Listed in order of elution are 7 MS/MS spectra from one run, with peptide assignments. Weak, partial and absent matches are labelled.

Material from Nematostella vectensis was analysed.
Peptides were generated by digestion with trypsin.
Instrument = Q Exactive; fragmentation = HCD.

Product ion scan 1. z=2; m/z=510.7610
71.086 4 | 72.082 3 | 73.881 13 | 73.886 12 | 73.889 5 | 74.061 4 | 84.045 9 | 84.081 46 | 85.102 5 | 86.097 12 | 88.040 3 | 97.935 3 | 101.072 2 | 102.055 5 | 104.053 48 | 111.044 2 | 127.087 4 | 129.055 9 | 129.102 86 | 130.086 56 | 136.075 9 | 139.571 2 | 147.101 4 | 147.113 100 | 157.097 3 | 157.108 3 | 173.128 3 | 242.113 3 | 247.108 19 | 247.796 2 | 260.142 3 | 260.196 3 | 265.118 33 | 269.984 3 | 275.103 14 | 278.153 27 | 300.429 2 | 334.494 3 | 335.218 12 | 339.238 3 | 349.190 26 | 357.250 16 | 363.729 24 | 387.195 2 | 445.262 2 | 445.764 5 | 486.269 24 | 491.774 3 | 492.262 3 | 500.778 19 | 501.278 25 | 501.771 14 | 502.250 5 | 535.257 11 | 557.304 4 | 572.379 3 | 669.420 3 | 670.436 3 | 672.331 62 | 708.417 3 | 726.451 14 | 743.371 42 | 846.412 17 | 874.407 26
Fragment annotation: 74.061 [Imm-T], 84.081 [Imm-K-NH3], 86.097 [Imm-L/I], 88.040 [Imm-D], 104.053 [Imm-M], 129.102 [y1-H2O], 130.086 [y1-NH3], 147.113 [y1], 260.142 [y2-H2O], 278.153 [y2], 349.190 [y3], 502.250 [precursor-NH3^2+], 557.304 [b5], 672.331 [b6], 743.371 [b7], 846.412 [a8], 874.407 [b8]
Proposed sequence: RLTADDAMK
Conf.: tentative
Not ruled out: RLTDADAMK, speculative
The peaks leave doubt about the order of one residue pair.

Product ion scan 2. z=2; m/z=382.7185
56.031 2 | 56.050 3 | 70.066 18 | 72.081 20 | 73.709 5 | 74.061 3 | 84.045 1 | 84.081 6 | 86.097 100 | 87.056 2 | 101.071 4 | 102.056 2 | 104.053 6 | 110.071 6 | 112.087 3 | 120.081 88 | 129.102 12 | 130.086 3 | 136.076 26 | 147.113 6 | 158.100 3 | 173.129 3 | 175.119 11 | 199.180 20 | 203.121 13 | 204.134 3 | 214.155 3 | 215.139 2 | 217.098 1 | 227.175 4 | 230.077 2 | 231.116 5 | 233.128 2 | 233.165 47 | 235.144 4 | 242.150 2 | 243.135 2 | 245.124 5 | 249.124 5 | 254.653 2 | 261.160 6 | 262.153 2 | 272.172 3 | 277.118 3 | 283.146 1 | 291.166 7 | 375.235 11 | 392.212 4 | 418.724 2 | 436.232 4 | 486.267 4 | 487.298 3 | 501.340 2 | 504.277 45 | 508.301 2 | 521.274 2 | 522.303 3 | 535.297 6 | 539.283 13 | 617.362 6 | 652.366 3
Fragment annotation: 84.081 [Imm-K-NH3], 86.097 [Imm-L/I], 120.081 [Imm-F], 129.102 [y1-H2O], 130.086 [y1-NH3], 147.113 [y1], 204.134 [y2], 233.165 [a2], 261.160 [b2], 486.267 [b4-H2O], 504.277 [b4]
Proposed sequence: LFDKGGK
Conf.: speculative

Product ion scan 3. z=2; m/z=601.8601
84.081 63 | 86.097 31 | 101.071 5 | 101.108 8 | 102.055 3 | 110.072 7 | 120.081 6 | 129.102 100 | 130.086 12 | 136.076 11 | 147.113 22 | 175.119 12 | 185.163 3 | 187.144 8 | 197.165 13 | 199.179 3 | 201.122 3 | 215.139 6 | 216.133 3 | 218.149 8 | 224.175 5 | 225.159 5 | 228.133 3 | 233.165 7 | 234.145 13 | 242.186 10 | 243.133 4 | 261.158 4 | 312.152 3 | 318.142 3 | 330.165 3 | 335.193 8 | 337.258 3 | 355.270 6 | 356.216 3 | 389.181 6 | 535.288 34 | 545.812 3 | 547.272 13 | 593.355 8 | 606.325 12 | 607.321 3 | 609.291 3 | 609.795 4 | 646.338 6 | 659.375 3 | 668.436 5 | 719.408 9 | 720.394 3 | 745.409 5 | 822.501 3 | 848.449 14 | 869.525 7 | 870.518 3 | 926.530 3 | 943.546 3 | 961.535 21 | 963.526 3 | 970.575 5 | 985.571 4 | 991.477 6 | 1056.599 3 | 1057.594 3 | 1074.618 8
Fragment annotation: 84.081 [Imm-K-NH3], 86.097 [Imm-L/I], 101.071 [Imm-Q], 101.108 [a1], 102.055 [Imm-E], 129.102 [y1-H2O], 130.086 [y1-NH3], 147.113 [y1], 216.133 [y2-H2O], 224.175 [b2-H2O], 225.159 [b2-NH3], 234.145 [y2], 242.186 [b2], 593.355 [precursor-NH3^2+], 870.518 [b8], 961.535 [y9], 1056.599 [b10], 1057.594 [y10-NH3], 1074.618 [y10]
Proposed sequence: KLEAATQKVSK
Conf.: fair

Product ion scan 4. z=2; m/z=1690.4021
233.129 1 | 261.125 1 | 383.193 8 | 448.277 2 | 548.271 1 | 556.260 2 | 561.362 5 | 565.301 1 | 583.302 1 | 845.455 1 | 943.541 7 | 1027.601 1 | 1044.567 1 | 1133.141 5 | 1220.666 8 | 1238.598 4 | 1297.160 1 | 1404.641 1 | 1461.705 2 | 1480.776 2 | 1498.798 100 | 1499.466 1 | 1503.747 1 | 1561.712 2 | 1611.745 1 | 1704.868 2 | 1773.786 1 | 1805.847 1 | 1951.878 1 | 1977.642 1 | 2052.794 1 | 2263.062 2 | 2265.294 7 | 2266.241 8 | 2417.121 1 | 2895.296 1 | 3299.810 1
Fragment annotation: none
Proposed sequence: not identified

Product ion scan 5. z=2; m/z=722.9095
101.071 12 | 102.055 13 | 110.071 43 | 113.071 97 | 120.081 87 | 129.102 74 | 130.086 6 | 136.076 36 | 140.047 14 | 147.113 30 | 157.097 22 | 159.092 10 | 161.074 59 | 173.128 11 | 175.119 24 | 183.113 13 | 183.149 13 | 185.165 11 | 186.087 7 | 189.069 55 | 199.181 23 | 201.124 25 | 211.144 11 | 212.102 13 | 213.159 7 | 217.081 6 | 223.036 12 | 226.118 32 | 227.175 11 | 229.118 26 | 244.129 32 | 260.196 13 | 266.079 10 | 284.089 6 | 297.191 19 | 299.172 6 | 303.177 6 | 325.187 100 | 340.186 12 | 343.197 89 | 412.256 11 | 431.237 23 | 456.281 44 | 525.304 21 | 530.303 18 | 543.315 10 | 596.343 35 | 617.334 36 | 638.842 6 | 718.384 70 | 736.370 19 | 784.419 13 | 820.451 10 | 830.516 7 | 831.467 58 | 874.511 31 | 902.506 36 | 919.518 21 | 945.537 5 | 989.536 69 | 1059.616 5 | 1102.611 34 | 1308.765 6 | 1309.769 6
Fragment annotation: 101.071 [a1], 110.071 [Imm-H], 129.102 [y1-H2O], 130.086 [y1-NH3], 136.076 [Imm-Y], 147.113 [y1], 325.187 [b3-H2O], 343.197 [b3], 456.281 [b4], 525.304 [b5-H2O], 543.315 [b5], 902.506 [y8], 989.536 [y9], 1102.611 [y10]
Proposed sequence: QLTLSGIYAHITK
Conf.: tentative

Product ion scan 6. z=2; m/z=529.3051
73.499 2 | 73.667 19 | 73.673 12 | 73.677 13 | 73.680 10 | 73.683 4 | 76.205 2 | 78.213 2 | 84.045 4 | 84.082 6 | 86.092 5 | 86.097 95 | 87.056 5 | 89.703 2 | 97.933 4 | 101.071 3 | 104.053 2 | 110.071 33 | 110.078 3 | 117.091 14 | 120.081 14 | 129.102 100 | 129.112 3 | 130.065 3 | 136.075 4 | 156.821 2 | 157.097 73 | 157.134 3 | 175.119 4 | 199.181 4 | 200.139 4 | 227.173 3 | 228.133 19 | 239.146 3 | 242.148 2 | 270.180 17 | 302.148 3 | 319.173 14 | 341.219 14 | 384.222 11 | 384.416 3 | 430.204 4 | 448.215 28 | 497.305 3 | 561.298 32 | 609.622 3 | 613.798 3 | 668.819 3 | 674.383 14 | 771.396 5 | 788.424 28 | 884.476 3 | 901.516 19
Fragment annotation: none
Proposed sequence: no confident match

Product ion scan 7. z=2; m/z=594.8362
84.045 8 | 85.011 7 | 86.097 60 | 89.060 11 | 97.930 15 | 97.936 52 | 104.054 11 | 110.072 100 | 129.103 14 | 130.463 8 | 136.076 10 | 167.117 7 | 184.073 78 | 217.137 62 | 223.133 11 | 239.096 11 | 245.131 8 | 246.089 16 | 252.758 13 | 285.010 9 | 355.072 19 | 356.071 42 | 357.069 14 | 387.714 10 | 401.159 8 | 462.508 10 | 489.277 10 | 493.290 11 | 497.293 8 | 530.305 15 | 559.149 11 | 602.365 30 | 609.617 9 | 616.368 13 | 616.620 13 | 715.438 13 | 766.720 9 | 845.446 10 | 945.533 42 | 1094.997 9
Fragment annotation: none
Proposed sequence: unassigned